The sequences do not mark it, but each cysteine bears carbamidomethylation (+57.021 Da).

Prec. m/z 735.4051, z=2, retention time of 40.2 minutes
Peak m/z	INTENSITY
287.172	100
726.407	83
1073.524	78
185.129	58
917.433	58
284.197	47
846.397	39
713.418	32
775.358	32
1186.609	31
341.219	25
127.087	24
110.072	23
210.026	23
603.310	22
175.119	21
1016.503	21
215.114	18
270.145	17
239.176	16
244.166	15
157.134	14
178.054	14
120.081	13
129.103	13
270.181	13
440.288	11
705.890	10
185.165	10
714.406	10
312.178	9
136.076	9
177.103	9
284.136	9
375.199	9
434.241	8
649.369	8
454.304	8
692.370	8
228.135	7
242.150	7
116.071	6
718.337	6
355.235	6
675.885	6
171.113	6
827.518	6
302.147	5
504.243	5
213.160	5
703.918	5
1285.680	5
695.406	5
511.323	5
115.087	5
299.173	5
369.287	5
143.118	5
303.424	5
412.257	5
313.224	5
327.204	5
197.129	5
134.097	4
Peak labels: 375.199 y3, 504.243 y4, 603.310 y5, 718.337 y6, 775.358 y7, 846.397 y8, 917.433 y9, 1016.503 y10, 1073.524 y11, 1186.609 y12, 1285.680 y13, 185.129 b2, 284.197 b3, 454.304 b5, 157.134 a2, 143.118 internal AV-CO, 171.113 internal AV, 185.165 internal VI-CO, 213.160 internal VI, 228.135 internal GVA, 242.150 internal VAA, 270.181 internal VIG, 299.173 internal GVAA, 341.219 internal AVIG
Rank 1: IAVIGVAAGDVEREA (confidence 99%)
Modified residues: none | Elemental formula: C63H108N18O22 | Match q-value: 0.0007 | From protein: LpxI family protein (NITINOP_3132, A0A0S4KY33) | Position in protein: 269-283 | Taxon: Candidatus Nitrospira | Observed mass: 1468.796 Da | Stretches of unproven order: I1-A2, R13-A15

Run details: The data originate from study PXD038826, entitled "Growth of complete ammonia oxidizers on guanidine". The sample is from Candidatus Nitrospira inopinata. Digest: trypsin. Setup: Q Exactive HF, HCD.